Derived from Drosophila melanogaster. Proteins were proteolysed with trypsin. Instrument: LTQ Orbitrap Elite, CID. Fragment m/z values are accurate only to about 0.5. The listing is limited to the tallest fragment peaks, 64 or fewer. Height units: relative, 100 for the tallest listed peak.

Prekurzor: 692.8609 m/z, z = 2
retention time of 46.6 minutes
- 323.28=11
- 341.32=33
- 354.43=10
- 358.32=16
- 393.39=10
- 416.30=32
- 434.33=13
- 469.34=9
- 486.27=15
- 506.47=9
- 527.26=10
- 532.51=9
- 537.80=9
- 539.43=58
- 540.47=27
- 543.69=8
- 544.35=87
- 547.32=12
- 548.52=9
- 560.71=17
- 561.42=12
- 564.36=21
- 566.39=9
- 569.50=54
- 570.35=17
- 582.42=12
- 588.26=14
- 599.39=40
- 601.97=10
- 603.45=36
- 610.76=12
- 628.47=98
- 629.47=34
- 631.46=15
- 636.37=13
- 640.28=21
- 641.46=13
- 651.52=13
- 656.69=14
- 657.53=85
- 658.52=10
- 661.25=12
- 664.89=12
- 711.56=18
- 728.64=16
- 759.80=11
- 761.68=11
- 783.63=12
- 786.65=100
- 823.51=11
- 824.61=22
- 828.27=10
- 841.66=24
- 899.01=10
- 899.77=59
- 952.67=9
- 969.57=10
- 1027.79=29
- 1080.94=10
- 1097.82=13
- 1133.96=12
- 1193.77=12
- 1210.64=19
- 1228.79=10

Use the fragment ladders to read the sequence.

In neutral form, the 2+ precursor at m/z 692.8609 has a mass of 1383.707 Da.

y series, read from the C-terminus, beginning at water plus a proton (19.018):
y 416.30: +397.28 = unidentified residues
y 544.35: +128.05 = K/Q
y 657.53: +113.18 = L/I
y 786.65: +129.12 = E
y 899.77: +113.12 = L/I
y 1027.79: +128.02 = K/Q
Taking the last y ion from MH+ leaves 356.92 = unidentified residues

b ions: N-terminus first, starting mass one proton (1.007):
b 358.32: +357.31 = unidentified residues
b 486.27: +127.95 = K/Q
b 599.39: +113.12 = L/I
b 728.64: +129.25 = E
b 841.66: +113.02 = L/I
b 969.57: +127.91 = K/Q
b 1097.82: +128.25 = K/Q
b 1210.64: +112.82 = L/I
Whole peptide (MH+, less water) minus the last b ion: 156.06 = R

That gives [357.31 Da](K/Q)LEL(K/Q)(K/Q)LR; these steps do not settle the rest. Mass does not tell L from I, so L stands for either.

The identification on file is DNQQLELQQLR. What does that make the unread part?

- DNQ: calculated 357.128, observed 357.31
Whole peptide: calculated 1383.711 Da, measured 1383.707.

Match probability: 0.99
Fragment assignments: 341.32 -> b3-NH3+ | 358.32 -> b3+ | 416.30 -> y3+ | 469.34 -> b4-NH3+ | 486.27 -> b4+ | 544.35 -> y4+ | 582.42 -> b5-NH3+ | 599.39 -> b5+ | 657.53 -> y5+ | 658.52 -> y5+ 13C | 711.56 -> b6-NH3+ | 728.64 -> b6+ | 786.65 -> y6+ | 823.51 -> b7-H2O+ | 824.61 -> b7-NH3+ | 841.66 -> b7+ | 899.77 -> y7+ | 952.67 -> b8-NH3+ | 969.57 -> b8+ | 1027.79 -> y8+ | 1097.82 -> b9+ | 1193.77 -> b10-NH3+ | 1210.64 -> b10+